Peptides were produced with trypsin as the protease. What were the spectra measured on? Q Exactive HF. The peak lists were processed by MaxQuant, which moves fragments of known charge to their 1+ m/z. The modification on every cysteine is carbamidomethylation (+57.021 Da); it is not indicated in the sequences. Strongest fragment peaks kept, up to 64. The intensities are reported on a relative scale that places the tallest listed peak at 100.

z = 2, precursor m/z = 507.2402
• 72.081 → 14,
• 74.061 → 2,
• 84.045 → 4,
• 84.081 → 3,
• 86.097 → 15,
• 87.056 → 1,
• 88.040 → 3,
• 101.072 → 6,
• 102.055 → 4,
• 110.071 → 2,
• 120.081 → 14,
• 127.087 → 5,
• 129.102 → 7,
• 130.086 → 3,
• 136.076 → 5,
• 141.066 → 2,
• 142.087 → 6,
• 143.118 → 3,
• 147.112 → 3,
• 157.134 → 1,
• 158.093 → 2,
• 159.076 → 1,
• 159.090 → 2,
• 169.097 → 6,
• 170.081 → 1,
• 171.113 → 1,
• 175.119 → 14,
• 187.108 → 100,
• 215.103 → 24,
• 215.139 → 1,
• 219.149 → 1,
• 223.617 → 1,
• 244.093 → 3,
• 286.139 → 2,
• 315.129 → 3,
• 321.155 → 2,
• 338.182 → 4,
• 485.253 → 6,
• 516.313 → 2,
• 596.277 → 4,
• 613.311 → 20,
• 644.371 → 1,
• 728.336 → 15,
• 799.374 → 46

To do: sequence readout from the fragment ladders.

For precursor m/z 507.2402 and charge 2+: neutral mass 1012.466 Da.

y-ion series, C-terminus onward, starting at 19.018 (water plus a proton):
y1 175.119: +156.101 = R
y2 338.182: +163.063 = Y
y3 485.253: +147.071 = F
y4 613.311: +128.058 = Q
y5 728.336: +115.025 = D
y6 799.374: +71.038 = A
The gap from the last y ion to the whole peptide (MH+) is 214.10, which corresponds to a gap consistent with D + V

The b-ion series, read from the N-terminus, with a start of 1.007 (one proton):
b2 215.103: +214.096 = a gap consistent with D + V
b3 286.139: +71.036 = A

The steps fix [214.096 Da]ADQFYR, where a mass stands for residues that they leave open.

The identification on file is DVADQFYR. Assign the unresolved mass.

DV accounts for the 214.096 gap (calc. 214.095).
Total: 1012.461 Da calculated, 1012.466 Da from the precursor.

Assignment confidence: very strong
Explained peaks: 72.081: Imm-V, 84.045: Imm-Q-NH3, 88.040: a1, 101.072: Imm-Q, 120.081: Imm-F, 136.076: Imm-Y, 143.118: int(VA-CO), 158.093: y1-NH3, 171.113: int(VA), 175.119: y1, 187.108: a2, 215.103: b2, 244.093: int(DQ), 286.139: b3, 315.129: int(ADQ), 321.155: y2-NH3, 338.182: y2, 485.253: y3, 596.277: y4-NH3, 613.311: y4, 728.336: y5, 799.374: y6